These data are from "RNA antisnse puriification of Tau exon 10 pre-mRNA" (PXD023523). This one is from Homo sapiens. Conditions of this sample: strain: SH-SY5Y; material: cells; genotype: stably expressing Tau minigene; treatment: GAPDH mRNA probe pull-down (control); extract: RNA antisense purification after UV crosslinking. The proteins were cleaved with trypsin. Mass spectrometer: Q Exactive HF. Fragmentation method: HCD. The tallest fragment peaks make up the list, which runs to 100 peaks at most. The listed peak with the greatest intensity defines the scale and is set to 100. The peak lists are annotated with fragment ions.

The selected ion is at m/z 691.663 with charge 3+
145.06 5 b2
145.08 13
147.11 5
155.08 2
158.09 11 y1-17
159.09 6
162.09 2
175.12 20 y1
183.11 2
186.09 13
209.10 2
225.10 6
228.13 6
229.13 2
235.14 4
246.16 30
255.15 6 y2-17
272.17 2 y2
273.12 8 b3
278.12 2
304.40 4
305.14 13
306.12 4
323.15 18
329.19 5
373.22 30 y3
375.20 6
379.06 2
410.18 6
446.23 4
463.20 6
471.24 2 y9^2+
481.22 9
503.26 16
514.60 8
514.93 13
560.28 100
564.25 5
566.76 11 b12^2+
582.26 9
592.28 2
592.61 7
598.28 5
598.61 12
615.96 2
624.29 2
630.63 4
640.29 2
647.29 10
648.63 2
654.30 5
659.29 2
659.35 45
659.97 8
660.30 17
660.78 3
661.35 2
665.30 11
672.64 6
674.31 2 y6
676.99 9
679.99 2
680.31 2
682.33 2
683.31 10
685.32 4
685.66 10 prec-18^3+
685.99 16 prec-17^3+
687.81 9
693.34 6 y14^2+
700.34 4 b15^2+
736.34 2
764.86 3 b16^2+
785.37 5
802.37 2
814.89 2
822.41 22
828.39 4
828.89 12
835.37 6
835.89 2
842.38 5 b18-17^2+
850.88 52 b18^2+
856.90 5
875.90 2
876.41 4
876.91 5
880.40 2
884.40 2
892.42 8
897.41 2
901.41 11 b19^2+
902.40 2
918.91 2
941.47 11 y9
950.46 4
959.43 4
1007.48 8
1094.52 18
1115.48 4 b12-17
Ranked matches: {"SGQGSDRGSGSRPGIEGDTPR": "90%"}
Molecular formula: C80H133N31O34
Bond coverage: 9 of 20
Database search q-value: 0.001
Protein: Isoform LCRMP-4 of Dihydropyrimidinase-related protein 3 (DPYSL3, Q14195-2)
Protein positions: 67-87
Neutral mass: 2071.967 Da
Residues the ladder does not order: S1-G2, G4-R7, G8-R12, P13-I15, G17-D18